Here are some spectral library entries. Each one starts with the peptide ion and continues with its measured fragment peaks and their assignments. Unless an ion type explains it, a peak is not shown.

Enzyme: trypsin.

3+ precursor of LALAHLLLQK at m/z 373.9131
[84.045, 5] [Imm-Q-NH3]
[84.081, 15] [Imm-K-NH3]
[86.096, 100] [Imm-L/I]
[101.071, 8] [Imm-Q]
[110.071, 13] [Imm-H]
[129.102, 12] [y1-H2O]
[130.086, 7] [y1-NH3]
[147.113, 8] [y1]
[157.133, 19] [a2]
[185.129, 8] [b2]
[209.103, 6] [AH internal]
[227.174, 3] [LL internal]
[251.151, 3] [HL internal]
[257.162, 2] [y2-H2O]
[258.145, 2] [y2-NH3]
[322.188, 8] [LAH internal]
[393.226, 3] [ALAH internal]
[435.271, 3] [LAHL internal]
[477.321, 2] [HLLL internal]
[501.338, 2] [y4]
[506.307, 3] [b5]
[614.425, 2] [y5]
[619.387, 5] [b6]
[732.479, 2] [b7]
[751.480, 2] [y6]
Conf.: 0.99